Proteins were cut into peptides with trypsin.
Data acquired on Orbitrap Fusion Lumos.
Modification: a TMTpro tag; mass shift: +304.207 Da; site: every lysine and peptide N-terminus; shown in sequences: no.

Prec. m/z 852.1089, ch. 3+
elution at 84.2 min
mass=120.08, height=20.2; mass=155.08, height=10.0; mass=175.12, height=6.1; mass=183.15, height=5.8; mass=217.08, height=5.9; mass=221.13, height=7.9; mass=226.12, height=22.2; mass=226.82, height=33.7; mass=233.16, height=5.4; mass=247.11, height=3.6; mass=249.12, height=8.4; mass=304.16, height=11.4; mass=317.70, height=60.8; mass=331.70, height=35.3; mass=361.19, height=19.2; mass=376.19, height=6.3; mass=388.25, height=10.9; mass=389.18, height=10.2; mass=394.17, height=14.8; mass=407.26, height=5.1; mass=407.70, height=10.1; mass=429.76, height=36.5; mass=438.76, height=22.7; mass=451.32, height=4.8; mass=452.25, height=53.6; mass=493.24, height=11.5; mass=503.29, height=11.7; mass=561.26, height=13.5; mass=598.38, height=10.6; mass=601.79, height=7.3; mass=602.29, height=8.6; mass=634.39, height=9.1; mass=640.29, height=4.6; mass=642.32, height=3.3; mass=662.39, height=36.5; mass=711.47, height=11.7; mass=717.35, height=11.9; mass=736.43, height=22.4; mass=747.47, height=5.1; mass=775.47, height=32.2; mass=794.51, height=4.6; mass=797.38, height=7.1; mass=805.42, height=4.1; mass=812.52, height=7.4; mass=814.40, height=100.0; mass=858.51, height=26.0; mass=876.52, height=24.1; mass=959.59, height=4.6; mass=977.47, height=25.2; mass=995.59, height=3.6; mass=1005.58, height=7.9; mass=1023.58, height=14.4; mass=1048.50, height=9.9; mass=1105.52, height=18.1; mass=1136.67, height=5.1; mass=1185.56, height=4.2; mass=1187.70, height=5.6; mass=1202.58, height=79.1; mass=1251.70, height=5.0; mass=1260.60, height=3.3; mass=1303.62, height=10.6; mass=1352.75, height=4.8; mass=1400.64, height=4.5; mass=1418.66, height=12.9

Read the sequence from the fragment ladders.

The precursor is at m/z 852.1089, its charge is 3+, and its neutral mass is 2553.305 Da.

y series, read from the C-terminus, beginning at water plus a proton (19.018):
y1 175.12: +156.10 = R
y2 304.16: +129.04 = E
y(n) 561.26: +257.10 = perhaps A + W, or E + Q (order unknown)
y(n) 717.35: +156.09 = perhaps R, or G + V (order unknown)
y(n) 814.40: +97.05 = P
y(n) 977.47: +163.07 = Y
y(n) 1048.50: +71.03 = A
y(n) 1105.52: +57.02 = G
y(n) 1202.58: +97.06 = P
y(n) 1303.62: +101.04 = T
y(n) 1418.66: +115.04 = D
Spacing between the final y ion and MH+: 1135.65 = a gap of unknown composition

b-ion ladder, read starting at the N-terminus, from a single proton (1.007):
b1 452.25: +451.24 = M(+15.99) with the terminal +304.21
b3 662.39: +210.14 = perhaps L/I + P (order unknown)
b4 775.47: +113.08 = L/I
b5 876.52: +101.05 = T
b6 1023.58: +147.06 = F
b7 1136.67: +113.09 = L/I
b8 1251.70: +115.03 = D
b9 1352.75: +101.05 = T

That gives M(ox)[210.14 Da]LTFLDTPGAYP[156.09 Da][257.10 Da]ER; these steps do not settle the rest. Any L could be I.

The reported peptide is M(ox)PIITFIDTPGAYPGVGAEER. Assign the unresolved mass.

The gap of 210.14 is PI, calculated 210.137.
The gap of 156.09 is GV, calculated 156.090.
The gap of 257.10 is GAE, calculated 257.101.
The whole peptide comes to 2553.311 Da, against 2553.305 measured.

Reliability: very high, 99%
Fragment matches: 120.08: imm. F, 155.08: internal PG, 175.12: y1, 217.08: internal DT, 221.13: internal TF-CO, 226.12: internal PGA, 249.12: internal TF, 304.16: y2, 376.19: internal FID, 389.18: internal PGAY, 407.70: y8^2+, 452.25: b1, 561.26: y5, 598.38: b3-CH4SO, 601.79: y12^2+, 602.29: y12^2+ iso1, 634.39: a3, 642.32: y6-H2O, 662.39: b3, 711.47: b4-CH4SO, 717.35: y7, 747.47: a4, 775.47: b4, 797.38: y8-NH3, 812.52: b5-CH4SO, 814.40: y8, 858.51: b5-H2O, 876.52: b5, 959.59: b6-CH4SO, 977.47: y9, 995.59: a6, 1005.58: b6-H2O, 1023.58: b6, 1048.50: y10, 1105.52: y11, 1136.67: b7, 1185.56: y12-NH3, 1187.70: b8-CH4SO, 1202.58: y12, 1251.70: b8, 1303.62: y13, 1352.75: b9, 1400.64: y14-H2O, 1418.66: y14